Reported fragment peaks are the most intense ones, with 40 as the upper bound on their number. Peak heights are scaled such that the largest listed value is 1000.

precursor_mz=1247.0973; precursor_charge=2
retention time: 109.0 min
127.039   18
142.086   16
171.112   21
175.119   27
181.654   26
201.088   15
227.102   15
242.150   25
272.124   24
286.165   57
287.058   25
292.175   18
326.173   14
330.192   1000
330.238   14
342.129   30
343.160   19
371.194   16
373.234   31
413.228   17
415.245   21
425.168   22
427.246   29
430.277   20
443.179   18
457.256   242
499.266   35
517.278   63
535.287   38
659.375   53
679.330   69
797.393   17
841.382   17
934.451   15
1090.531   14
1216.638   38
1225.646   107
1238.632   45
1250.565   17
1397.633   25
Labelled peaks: 797.393 y7 | 934.451 y8 | 1090.531 y10 | 1250.565 y11 | 1397.633 y12 | 171.112 b2 | 242.150 b3 | 371.194 b4
Proposed sequence: VAAEAPEDTIVFC(cam)GVHFMAETAK
Reliability: 90%
Formula: C110H169N27O35S2; Calculated monoisotopic mass: 2492.1716 Da; Precursor error: +3.4 ppm; Explained intensity: 6%; Backbone bonds with an ion: 8 of 22; Protein match: Quinolinate synthase (nadA, P9WJK1); Precursor neutral mass: 2492.180 Da

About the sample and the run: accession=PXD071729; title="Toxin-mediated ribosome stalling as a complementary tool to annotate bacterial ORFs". The biological source of the sample is Mycobacterium tuberculosis H37Rv. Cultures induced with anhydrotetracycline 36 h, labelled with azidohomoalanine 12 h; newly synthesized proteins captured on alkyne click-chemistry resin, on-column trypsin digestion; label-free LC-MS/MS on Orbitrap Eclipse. Digestion was done with trypsin. The spectra were recorded on Orbitrap Eclipse.